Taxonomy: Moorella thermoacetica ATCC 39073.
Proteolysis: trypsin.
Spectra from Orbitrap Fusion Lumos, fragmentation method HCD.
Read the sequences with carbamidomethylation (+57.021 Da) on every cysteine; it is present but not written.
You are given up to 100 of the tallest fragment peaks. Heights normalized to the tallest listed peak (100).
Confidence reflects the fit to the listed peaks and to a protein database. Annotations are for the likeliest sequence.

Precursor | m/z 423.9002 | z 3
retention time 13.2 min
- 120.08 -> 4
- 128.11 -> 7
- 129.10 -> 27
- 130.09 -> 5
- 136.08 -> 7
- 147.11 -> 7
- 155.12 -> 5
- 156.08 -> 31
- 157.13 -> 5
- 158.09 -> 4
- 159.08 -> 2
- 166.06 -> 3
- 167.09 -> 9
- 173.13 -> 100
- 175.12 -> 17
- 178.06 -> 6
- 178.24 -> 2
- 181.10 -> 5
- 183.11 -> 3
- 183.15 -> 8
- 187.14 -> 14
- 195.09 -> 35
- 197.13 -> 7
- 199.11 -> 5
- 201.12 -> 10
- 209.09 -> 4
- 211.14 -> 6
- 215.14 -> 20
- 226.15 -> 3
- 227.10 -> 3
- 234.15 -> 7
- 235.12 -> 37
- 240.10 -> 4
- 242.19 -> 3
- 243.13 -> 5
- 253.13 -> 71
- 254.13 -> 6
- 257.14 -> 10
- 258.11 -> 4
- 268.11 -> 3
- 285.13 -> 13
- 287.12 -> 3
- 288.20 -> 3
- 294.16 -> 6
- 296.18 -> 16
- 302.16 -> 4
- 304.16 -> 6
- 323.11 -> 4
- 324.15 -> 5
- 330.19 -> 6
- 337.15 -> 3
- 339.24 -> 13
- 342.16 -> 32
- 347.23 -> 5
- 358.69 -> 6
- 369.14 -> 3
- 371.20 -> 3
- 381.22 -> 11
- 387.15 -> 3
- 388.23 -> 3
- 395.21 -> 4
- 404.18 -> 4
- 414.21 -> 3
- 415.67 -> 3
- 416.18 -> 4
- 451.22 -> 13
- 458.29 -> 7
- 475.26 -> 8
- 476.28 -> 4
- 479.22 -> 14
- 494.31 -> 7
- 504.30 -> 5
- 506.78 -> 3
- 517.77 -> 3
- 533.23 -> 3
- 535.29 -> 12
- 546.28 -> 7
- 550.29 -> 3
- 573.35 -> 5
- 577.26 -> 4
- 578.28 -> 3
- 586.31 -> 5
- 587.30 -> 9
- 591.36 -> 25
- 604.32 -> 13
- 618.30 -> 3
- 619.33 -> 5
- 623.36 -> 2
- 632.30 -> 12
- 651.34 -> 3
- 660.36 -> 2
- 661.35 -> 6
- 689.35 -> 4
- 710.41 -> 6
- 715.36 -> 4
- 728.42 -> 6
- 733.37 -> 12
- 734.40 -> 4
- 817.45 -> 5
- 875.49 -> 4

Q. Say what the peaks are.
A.
173.13 → a2
253.13 → y2
235.12 → y2-18
342.16 → int(GHF)
156.08 → y1
591.36 → y5
296.18 → y5(2+)
479.22 → int(GHFH)
339.24 → int(PLK)
535.29 → y9(2+)
381.22 → y3
201.12 → b2
494.31 → y4
728.42 → y6
294.16 → int(VGH)
120.08 → F immonium
395.21 → b4
875.49 → y7
506.78 → y8(2+)
183.11 → b2-18

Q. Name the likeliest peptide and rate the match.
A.
1. TVGHFHPLKPH, probability 99%